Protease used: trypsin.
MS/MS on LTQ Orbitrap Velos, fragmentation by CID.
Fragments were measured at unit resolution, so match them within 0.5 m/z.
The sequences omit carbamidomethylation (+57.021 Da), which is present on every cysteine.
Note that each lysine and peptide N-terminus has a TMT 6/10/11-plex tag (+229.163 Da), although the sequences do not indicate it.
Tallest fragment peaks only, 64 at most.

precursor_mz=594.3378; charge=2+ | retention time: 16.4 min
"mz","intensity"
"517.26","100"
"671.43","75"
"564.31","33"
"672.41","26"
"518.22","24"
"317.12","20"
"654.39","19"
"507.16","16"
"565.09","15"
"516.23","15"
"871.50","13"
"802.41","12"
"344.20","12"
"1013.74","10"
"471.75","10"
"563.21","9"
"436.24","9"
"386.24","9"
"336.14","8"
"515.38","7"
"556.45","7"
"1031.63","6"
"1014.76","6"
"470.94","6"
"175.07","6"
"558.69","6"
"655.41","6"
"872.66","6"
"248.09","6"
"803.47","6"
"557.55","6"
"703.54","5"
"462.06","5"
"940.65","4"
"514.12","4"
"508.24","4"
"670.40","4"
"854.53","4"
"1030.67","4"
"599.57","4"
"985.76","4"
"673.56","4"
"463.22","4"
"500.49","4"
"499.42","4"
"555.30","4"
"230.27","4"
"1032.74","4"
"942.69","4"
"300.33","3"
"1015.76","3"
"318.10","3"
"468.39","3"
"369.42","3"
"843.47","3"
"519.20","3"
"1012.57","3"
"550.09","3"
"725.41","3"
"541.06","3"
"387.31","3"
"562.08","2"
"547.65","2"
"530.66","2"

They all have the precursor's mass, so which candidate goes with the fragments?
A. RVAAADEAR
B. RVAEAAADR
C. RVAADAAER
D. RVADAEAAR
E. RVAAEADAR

Candidate D. Number of matched b and y ions: 10 for A, 8 for B, 8 for C, 15 for D and 10 for E.

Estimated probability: 99%
Assignments: y5 (517.26), b4 (671.43), b4 iso1 (672.41), y5 iso1 (518.22), y3 (317.12), b4-NH3 (654.39), b6 (871.50), y8 (802.41), b8 (1013.74), b7++ (471.75), b6++ (436.24), b1 (386.24), b3 (556.45), b8 iso1 (1014.76), y1 (175.07), b4-NH3 iso1 (655.41), b6 iso1 (872.66), y8 iso1 (803.47), b6-NH3 (854.53), b2-NH3 (468.39), a6 (843.47), b5-NH3 (725.41), b1 iso1 (387.31)